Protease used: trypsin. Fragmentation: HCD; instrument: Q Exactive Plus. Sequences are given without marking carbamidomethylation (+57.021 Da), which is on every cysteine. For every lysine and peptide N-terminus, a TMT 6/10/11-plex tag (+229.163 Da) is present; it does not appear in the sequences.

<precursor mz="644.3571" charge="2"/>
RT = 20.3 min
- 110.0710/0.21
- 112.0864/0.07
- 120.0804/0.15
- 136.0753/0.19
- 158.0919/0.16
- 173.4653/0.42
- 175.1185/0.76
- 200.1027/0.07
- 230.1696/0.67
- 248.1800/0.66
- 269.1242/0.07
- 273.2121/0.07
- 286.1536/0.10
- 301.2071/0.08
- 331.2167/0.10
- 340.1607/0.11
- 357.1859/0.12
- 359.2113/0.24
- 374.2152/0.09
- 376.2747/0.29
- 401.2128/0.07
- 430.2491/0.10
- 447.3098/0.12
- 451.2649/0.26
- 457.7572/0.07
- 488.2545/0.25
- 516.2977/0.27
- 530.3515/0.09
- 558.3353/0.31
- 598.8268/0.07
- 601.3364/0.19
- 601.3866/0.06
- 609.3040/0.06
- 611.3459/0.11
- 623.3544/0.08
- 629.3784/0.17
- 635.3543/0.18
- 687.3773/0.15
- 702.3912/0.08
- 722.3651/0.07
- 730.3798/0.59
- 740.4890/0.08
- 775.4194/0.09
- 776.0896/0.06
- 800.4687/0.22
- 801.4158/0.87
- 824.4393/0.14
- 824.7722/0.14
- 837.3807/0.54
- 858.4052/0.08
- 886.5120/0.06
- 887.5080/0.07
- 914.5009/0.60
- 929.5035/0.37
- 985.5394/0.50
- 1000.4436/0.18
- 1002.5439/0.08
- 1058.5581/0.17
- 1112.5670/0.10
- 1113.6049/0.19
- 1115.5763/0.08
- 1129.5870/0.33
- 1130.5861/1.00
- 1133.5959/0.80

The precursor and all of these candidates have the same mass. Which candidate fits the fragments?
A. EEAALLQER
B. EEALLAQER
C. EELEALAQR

C - EELEALAQR. Matched b and y ion counts: 6 for A, 6 for B and 14 for C.

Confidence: 99%
Explained peaks:
112.09: imm(R-NH3)
158.09: y1-NH3+
175.12: y1+
200.10: int AQ
230.17: whole tag
286.15: y2-NH3+
331.22: a1+
357.19: y3-NH3+
359.21: b1+
374.22: y3+
488.25: b2+
558.34: y5+
601.34: b3+
635.35: precursor-H2O++
687.38: y6+
730.38: b4+
800.47: y7+
801.42: b5+
886.51: a6+
914.50: b6+
929.50: y8+
985.54: b7+
1113.60: b8+